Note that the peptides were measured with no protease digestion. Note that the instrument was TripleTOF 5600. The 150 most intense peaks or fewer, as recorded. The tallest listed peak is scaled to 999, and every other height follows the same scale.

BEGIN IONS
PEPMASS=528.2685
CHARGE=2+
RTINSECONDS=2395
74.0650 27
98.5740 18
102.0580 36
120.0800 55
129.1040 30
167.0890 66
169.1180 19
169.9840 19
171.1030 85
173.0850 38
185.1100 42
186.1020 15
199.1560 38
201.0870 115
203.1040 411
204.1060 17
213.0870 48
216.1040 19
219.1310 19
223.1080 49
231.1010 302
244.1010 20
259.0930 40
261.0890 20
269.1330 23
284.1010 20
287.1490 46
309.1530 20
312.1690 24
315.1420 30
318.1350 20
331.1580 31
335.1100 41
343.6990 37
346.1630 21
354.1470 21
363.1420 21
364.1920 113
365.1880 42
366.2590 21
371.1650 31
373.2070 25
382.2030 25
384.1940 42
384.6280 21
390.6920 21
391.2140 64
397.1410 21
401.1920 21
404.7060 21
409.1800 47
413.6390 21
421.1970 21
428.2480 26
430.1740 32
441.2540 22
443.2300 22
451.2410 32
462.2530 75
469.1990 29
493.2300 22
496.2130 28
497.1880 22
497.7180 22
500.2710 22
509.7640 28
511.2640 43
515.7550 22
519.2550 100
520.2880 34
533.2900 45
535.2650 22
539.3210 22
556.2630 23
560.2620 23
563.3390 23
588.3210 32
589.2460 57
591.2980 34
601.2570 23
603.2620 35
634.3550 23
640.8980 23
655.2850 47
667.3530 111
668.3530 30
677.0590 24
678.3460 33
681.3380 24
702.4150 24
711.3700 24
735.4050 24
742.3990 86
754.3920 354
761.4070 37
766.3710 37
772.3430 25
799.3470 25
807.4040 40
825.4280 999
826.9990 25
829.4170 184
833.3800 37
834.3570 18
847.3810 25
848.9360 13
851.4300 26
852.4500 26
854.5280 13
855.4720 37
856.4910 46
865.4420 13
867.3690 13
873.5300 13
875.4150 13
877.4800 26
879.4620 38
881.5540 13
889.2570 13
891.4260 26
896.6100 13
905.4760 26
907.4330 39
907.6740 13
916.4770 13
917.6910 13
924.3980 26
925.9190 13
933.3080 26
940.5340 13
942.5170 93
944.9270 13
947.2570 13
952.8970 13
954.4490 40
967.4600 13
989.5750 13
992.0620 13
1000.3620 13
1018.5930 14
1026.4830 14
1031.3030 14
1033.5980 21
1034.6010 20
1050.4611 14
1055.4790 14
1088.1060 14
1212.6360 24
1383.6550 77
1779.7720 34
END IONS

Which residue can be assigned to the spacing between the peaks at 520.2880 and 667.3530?
The separation is 147.0650, consistent with phenylalanine (F) at residue mass 147.0684.

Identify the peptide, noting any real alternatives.
TEASFRPTF, high

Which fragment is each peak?
120.0800 (imm F), 201.0870 (internal-EA), 203.1040 (a2+), 204.1060 (a2+ isotope), 213.0870 (b2-H2O+), 231.1010 (b2+), 364.1920 (y3+), 404.7060 (y7-NH3++), 519.2550 (precursor-H2O++), 520.2880 (y4+), 667.3530 (y5+), 668.3530 (y5+ isotope), 754.3920 (y6+), 807.4040 (y7-H2O+), 825.4280 (y7+), 954.4490 (y8+)

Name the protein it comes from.
Non-receptor tyrosine-protein kinase TYK2 (TYK2, P29597), residues 1154 to 1162.